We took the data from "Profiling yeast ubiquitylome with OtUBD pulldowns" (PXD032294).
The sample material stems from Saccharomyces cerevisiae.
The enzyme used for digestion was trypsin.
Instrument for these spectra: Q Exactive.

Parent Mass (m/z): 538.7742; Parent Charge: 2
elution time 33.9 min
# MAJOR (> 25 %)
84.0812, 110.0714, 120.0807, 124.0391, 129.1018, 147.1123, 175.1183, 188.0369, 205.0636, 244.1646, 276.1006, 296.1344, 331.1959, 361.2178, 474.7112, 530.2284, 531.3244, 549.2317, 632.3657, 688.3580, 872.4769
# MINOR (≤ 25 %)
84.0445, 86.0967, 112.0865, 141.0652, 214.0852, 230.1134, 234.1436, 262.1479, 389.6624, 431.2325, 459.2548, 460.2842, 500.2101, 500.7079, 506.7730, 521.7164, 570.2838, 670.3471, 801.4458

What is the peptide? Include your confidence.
{"GM[Oxidation]AITQGAPSK": "99%"}

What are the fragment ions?
* 84.0445 = immonium Q-NH3
* 84.0812 = immonium K-NH3
* 86.0967 = immonium L/I
* 129.1018 = y1-H2O
* 141.0652 = b2-CH4SO
* 147.1123 = y1
* 205.0636 = b2
* 234.1436 = y2
* 276.1006 = b3
* 331.1959 = y3
* 459.2548 = y5
* 506.7730 = precursor-CH4SO^2+
* 570.2838 = y6-NH3
* 670.3471 = y7-H2O
* 688.3580 = y7
* 801.4458 = y8
* 872.4769 = y9